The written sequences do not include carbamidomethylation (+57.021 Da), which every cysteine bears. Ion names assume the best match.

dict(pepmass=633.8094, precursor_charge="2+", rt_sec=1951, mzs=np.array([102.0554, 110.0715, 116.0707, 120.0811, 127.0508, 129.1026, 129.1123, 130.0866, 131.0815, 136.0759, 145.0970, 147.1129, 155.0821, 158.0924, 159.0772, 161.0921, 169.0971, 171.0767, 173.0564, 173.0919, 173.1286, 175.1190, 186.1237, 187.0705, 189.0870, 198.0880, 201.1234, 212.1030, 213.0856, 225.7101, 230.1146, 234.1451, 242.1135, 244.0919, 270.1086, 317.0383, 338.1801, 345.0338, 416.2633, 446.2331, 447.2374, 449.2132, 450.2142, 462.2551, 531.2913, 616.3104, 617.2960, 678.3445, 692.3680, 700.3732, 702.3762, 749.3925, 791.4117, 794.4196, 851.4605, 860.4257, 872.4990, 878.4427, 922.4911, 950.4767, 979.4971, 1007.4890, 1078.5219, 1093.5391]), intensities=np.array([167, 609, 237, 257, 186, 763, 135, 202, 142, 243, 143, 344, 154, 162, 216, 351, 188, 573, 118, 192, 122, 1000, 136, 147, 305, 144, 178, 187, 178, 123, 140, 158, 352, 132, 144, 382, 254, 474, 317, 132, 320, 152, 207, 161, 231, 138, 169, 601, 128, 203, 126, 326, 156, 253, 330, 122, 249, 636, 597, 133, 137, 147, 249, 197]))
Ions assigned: 147.1129 (y1) | 234.1451 (y2) | 462.2551 (y4) | 791.4117 (y7) | 878.4427 (y8) | 1007.4890 (y9) | 1078.5219 (y10) | 189.0870 (b2) | 129.1026 (y1-H2O) | 130.0866 (y1-NH3) | 860.4257 (y8-H2O) | 171.0767 (b2-H2O) | 242.1135 (b3-H2O) | 161.0921 (a2) | 102.0554 (imm E)
Proposed peptides: {"TSAESLSEDLSK": 0.99}
PTMs: none; Molecular formula: C51H87N13O24; Error: +4.4 ppm; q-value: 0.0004; Neutral mass: 1265.604 Da; Order not shown by the fragments: T1-S2, L6-E8, D9-L10

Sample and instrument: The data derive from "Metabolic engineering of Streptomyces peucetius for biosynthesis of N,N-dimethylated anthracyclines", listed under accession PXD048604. The sample was taken from Streptomyces peucetius subsp. caesius. The protein sample was treated with trypsin for digestion. Mass spectrometer Q Exactive HF, fragmentation HCD.